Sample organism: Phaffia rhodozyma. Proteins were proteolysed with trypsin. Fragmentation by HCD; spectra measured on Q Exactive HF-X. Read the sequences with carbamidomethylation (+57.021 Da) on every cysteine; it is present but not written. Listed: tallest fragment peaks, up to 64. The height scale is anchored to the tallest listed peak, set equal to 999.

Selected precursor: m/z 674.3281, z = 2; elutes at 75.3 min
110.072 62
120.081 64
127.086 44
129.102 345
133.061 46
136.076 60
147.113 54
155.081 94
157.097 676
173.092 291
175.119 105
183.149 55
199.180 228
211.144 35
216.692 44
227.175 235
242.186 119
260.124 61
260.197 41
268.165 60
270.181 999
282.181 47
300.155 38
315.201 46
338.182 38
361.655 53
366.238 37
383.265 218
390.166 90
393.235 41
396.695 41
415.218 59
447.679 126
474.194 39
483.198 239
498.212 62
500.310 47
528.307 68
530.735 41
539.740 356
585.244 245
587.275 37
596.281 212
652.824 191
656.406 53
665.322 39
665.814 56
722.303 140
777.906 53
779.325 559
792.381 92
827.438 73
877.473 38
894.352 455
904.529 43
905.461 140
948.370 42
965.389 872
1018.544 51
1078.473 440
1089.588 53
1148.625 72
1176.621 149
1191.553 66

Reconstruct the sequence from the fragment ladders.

Given a precursor m/z of 674.3281 and a charge of 2+, the neutral mass equals 1346.642 Da.

The y series is read from the C-terminus and starts from water plus a proton (19.018):
y1 175.119: +156.101 = R
y2 338.182: +163.063 = Y
y3 498.212: +160.030 = C(+57.02)
y4 585.244: +87.032 = S
y5 722.303: +137.059 = H
y6 779.325: +57.022 = G
y7 894.352: +115.027 = D
y8 965.389: +71.037 = A
y9 1078.473: +113.084 = L/I
y10 1191.553: +113.080 = L/I
From the final y ion to the whole peptide (MH+): 156.10 = a gap that could be R, or G + V

b ladder as read from the N-terminus, with a proton (1.007) as the base:
b? 157.097: +156.090 = a gap that could be R, or G + V
b? 270.181: +113.084 = L/I
b? 383.265: +113.084 = L/I

Together the steps give [156.090 Da]LLADGHSCYR, with each open stretch written as its mass. L stands for leucine or isoleucine, which have the same mass.

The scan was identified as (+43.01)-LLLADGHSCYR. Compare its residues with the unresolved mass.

- (+43.01)-L: calculated 156.090, observed 156.090
Its calculated mass is 1346.640 Da, and the precursor gives 1346.642.

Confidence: highly likely, 85%
Ion assignments: y1 (175.119); y2 (338.182); y3 (498.212); y4 (585.244); y5 (722.303); y5^2+ (361.655); y6 (779.325); y6^2+ (390.166); y7 (894.352); y7^2+ (447.679); y8 (965.389); y8^2+ (483.198); y9 (1078.473); y9^2+ (539.740); y10 (1191.553); y10^2+ (596.281); b1 (157.097); b2 (270.181); b3 (383.265); b10^2+ (587.275); y8-NH3 (948.370); y8-H2O^2+ (474.194); y9-H2O^2+ (530.735); a1 (129.102); a2 (242.186); precursor-H2O^2+ (665.322); precursor-NH3^2+ (665.814); internal-LL-CO (199.180); internal-LL (227.175); internal-LAD (300.155); H immonium (110.072); Y immonium (136.076)